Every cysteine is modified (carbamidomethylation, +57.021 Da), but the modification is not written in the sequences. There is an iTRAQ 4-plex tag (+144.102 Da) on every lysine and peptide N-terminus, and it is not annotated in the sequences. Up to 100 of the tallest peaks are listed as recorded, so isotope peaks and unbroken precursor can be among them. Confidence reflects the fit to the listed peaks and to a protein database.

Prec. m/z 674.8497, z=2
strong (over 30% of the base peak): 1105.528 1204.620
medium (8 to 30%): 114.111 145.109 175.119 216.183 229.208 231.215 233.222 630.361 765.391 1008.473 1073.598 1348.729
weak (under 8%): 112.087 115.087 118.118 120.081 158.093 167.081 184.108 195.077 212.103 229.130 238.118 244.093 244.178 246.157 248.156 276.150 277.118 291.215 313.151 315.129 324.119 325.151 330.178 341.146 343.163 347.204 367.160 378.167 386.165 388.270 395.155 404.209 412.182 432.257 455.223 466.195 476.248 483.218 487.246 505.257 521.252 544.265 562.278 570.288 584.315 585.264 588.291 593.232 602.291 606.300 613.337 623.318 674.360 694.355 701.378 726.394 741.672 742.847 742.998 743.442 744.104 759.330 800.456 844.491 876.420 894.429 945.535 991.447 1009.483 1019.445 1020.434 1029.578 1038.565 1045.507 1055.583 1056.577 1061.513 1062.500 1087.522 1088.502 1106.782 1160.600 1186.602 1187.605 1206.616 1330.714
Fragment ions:
112.087 → R-NH3 immonium
114.111 → tag reporter
120.081 → F immonium
145.109 → cleaved tag
158.093 → y1-NH3
175.119 → y1
184.108 → internal-PN-CO
212.103 → internal-PN
216.183 → a1
229.130 → y2-NH3
244.093 → internal-NE
244.178 → b1
246.157 → y2
277.118 → internal-FE
315.129 → internal-NEA
330.178 → y3-NH3
341.146 → internal-PNE
347.204 → y3
378.167 → internal-FET
386.165 → internal-NEAA
412.182 → internal-PNEA
476.248 → y4
483.218 → internal-PNEAA
544.265 → y10-H2O++
584.315 → b4
623.318 → y5
694.355 → y6
726.394 → b6
765.391 → y7
876.420 → y8-H2O
894.429 → y8
991.447 → y9-NH3
1008.473 → y9
1009.483 → y9 isotope
1087.522 → y10-H2O
1088.502 → y10-NH3
1105.528 → y10
Assignment: VPNEAAFETAR - confident
Chemical formula: C56[13C]3H93N16[15N]O19
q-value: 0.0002
Precursor neutral mass: 1347.685 Da
Order not shown by the fragments: none
Another precursor seems to contribute: MQTTIPTGSIR [z=2] - b2 404.209, y4 432.257, b3 505.257, y6 630.361, y7 743.442, y8 844.491, y9 945.535, y10 1073.598

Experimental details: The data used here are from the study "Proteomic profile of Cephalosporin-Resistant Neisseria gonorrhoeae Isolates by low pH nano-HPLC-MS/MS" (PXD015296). Species sampled: Neisseria gonorrhoeae. The digestion used trypsin. These spectra were measured on Q Exactive.